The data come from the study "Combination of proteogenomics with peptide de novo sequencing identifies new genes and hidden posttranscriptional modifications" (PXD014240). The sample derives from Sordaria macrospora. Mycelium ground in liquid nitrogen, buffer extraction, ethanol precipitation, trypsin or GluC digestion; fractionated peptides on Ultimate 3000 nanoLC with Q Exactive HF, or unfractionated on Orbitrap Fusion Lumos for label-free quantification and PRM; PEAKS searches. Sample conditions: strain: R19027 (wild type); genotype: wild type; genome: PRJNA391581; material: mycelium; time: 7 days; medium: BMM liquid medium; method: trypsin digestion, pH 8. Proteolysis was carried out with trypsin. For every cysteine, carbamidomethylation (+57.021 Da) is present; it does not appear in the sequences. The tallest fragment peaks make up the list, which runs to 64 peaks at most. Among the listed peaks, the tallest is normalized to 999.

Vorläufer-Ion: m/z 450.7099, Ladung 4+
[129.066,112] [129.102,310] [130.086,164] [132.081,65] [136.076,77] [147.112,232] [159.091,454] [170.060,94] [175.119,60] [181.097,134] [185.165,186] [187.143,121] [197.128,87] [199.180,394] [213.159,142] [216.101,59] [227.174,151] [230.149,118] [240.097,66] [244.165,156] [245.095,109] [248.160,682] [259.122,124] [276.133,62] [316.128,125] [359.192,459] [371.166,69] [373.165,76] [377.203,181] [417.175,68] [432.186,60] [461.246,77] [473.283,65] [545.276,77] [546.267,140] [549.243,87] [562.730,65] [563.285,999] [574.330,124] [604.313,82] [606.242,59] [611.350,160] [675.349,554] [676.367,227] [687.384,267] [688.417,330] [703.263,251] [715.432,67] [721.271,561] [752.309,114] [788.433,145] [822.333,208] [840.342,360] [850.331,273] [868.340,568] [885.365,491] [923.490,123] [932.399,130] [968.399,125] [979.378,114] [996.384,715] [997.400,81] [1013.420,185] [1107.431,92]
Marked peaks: 147.112 is y1, 248.160 is y2, 377.203 is y3, 563.285 is y4, 676.367 is y5, 245.095 is b2, 721.271 is b6, 868.340 is b7, 562.730 is b9^2, 129.102 is y1-18, 130.086 is y1-17, 230.149 is y2-18, 359.192 is y3-18, 545.276 is y4-18, 181.097 is b2-64, 703.263 is b6-18, 850.331 is b7-18, 932.399 is b8-64, 979.378 is b8-17, 1107.431 is b9-17, 840.342 is a7, 276.133 is FQ internal, 316.128 is WE internal, 417.175 is WET internal, 159.091 is imm(W)
Possible peptides:
1. M[Oxidation]PHHDSFQQLWETK (confidence 99%)
Molecular formula: C80H114N22O24S
Precursor mass error: +0.4 ppm
Explained intensity: 52%
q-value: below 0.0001
Measured neutral mass: 1798.810 Da
Residues the ladder does not order: M1-P2, H3-S6